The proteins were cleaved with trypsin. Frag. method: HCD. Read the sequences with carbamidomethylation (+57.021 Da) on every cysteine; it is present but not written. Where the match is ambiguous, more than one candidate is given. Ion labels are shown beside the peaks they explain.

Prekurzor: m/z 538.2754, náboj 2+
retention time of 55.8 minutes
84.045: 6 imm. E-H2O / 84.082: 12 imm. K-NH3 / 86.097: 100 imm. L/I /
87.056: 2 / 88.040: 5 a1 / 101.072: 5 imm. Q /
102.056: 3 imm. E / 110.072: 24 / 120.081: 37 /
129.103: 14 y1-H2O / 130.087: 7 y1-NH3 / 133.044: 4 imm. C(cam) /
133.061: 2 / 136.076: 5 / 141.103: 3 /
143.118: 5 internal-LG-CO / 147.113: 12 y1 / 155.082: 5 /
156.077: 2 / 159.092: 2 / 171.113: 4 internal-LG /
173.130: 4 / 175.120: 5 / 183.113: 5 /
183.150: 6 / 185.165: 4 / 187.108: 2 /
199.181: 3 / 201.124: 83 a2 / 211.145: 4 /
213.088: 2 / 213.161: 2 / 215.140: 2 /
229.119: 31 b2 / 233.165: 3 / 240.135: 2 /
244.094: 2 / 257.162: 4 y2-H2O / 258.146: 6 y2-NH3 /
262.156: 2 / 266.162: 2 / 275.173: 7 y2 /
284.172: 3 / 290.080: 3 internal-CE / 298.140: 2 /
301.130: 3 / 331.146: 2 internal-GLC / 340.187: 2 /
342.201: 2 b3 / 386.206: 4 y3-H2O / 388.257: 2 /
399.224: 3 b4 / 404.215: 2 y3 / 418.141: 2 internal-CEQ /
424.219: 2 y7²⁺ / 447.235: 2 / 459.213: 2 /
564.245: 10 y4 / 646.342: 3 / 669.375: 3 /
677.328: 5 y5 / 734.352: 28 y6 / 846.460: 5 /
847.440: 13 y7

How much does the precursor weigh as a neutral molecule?
1074.536 Da; that is (m/z − 1.00728) times 2.

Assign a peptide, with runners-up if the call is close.
DLLGLCEQK [firm, 99%]

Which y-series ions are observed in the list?
y1, y2, y3, y4, y5, y6 and y7.

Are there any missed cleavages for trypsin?
There are none.